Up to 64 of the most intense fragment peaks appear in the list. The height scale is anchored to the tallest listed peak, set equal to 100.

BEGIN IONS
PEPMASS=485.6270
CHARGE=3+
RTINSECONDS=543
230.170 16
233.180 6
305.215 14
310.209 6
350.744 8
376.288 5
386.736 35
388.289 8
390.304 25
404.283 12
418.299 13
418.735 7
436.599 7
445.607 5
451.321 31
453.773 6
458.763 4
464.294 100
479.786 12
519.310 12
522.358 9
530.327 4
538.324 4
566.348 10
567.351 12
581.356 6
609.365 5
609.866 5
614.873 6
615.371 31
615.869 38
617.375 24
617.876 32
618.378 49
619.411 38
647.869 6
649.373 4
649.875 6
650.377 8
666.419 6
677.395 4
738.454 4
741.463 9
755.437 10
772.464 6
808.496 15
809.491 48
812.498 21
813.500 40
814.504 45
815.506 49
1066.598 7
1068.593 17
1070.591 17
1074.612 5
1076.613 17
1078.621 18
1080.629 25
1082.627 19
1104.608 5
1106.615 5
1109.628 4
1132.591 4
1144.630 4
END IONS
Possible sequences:
  [TMTpro]-IM[Oxidation]RDPAK[TMTpro] | 90%
PTMs: a TMTpro tag on the N-terminus, oxidation on M2 and a TMTpro tag on K7; Formula: C51[13C]14H113N13[15N]4O17S; Monoisotopic mass: 1453.8572 Da; Precursor error: +1.3 ppm; Matched intensity: 24%; Bond coverage: 4 of 6; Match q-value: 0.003; Protein: Small ribosomal subunit protein uS3 (RPS3, P05750); Observed mass: 1453.859 Da; Order not shown by the fragments: M2-D4
Peak assignments: y1 at 451.321; y2 at 522.358; y3 at 619.411; y3++ at 310.209; b1 at 418.299; b4++ at 418.735; b4-CH4SO at 772.464; a1 at 390.304; parent-CH4SO+++ at 464.294; whole tag at 305.215

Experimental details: Sample from Saccharomyces cerevisiae. Cells harvested by centrifugation, rinsed with 20% TCA, digested, TMT-labelled and multiplexed; proteome and phosphopeptide-enriched fractions analysed on Orbitrap Fusion Lumos and Orbitrap Eclipse. Sample conditions: strain: W303; material: cells; genotype: wild type; medium: YEPD (yeast extract, peptone, glucose); method: TMT isobaric labelling. The digesting enzyme was trypsin. Ions fragmented via HCD.